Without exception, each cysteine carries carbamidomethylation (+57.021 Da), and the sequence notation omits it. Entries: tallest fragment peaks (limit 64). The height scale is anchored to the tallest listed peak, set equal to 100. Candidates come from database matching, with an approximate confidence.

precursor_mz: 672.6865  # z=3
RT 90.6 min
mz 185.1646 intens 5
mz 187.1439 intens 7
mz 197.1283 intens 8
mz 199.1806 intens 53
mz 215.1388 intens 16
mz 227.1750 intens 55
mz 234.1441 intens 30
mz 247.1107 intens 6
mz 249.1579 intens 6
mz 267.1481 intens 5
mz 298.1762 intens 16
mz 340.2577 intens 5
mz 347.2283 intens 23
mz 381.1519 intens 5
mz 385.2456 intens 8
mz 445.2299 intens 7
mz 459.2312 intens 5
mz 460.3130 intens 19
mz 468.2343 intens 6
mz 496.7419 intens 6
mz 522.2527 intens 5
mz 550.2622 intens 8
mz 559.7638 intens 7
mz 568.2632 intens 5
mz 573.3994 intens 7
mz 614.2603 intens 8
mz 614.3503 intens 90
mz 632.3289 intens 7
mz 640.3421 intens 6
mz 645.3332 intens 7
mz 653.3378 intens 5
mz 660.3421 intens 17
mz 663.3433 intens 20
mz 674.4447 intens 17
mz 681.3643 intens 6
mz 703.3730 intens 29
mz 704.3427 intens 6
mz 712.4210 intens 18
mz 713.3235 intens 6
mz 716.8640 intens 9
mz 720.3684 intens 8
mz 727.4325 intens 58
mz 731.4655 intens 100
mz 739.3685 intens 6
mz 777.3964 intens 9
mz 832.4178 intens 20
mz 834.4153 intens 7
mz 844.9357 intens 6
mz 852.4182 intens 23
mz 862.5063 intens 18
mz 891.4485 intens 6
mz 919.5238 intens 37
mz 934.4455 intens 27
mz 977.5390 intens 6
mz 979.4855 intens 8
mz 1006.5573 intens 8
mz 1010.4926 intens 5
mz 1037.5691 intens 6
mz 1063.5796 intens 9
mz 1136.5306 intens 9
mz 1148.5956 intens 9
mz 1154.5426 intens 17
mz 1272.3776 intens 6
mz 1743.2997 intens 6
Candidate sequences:
- Q[Deamidated]LTHSLGGGTGSGMGTLLLSK, probability 0.50
- Q[Deamidated]LTHSLGGGTGSGMGTLLISK, probability 0.50
Annotation under the best match:
mz 185.1646 intens 5 [?]
mz 187.1439 intens 7 [?]
mz 197.1283 intens 8 [?]
mz 199.1806 intens 53 [int. LL-CO]
mz 215.1388 intens 16 [a_2]
mz 227.1750 intens 55 [int. LL]
mz 234.1441 intens 30 [y_2]
mz 247.1107 intens 6 [?]
mz 249.1579 intens 6 [?]
mz 267.1481 intens 5 [?]
mz 298.1762 intens 16 [?]
mz 340.2577 intens 5 [int. LLL]
mz 347.2283 intens 23 [y_3]
mz 381.1519 intens 5 [?]
mz 385.2456 intens 8 [int. GTLL]
mz 445.2299 intens 7 [?]
mz 459.2312 intens 5 [?]
mz 460.3130 intens 19 [y_4]
mz 468.2343 intens 6 [b_10-H2O++]
mz 496.7419 intens 6 [b_11-H2O++]
mz 522.2527 intens 5 [?]
mz 550.2622 intens 8 [b_5-H2O]
mz 559.7638 intens 7 [?]
mz 568.2632 intens 5 [?]
mz 573.3994 intens 7 [y_5]
mz 614.2603 intens 8 [?]
mz 614.3503 intens 90 [?]
mz 632.3289 intens 7 [?]
mz 640.3421 intens 6 [?]
mz 645.3332 intens 7 [?]
mz 653.3378 intens 5 [?]
mz 660.3421 intens 17 [?]
mz 663.3433 intens 20 [b_6-H2O]
mz 674.4447 intens 17 [y_6]
mz 681.3643 intens 6 [b_6]
mz 703.3730 intens 29 [?]
mz 704.3427 intens 6 [?]
mz 712.4210 intens 18 [?]
mz 713.3235 intens 6 [b_16-H2O++]
mz 716.8640 intens 9 [?]
mz 720.3684 intens 8 [b_7-H2O]
mz 727.4325 intens 58 [?]
mz 731.4655 intens 100 [y_7]
mz 739.3685 intens 6 [?]
mz 777.3964 intens 9 [b_8-H2O]
mz 832.4178 intens 20 [?]
mz 834.4153 intens 7 [b_9-H2O]
mz 844.9357 intens 6 [?]
mz 852.4182 intens 23 [b_9]
mz 862.5063 intens 18 [y_8]
mz 891.4485 intens 6 [?]
mz 919.5238 intens 37 [y_9]
mz 934.4455 intens 27 [?]
mz 977.5390 intens 6 [?]
mz 979.4855 intens 8 [?]
mz 1006.5573 intens 8 [y_10]
mz 1010.4926 intens 5 [b_11]
mz 1037.5691 intens 6 [?]
mz 1063.5796 intens 9 [y_11]
mz 1136.5306 intens 9 [b_13-H2O]
mz 1148.5956 intens 9 [?]
mz 1154.5426 intens 17 [b_13]
mz 1272.3776 intens 6 [?]
mz 1743.2997 intens 6 [?]

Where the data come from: Taxon: Homo sapiens. Precursors were fragmented using HCD.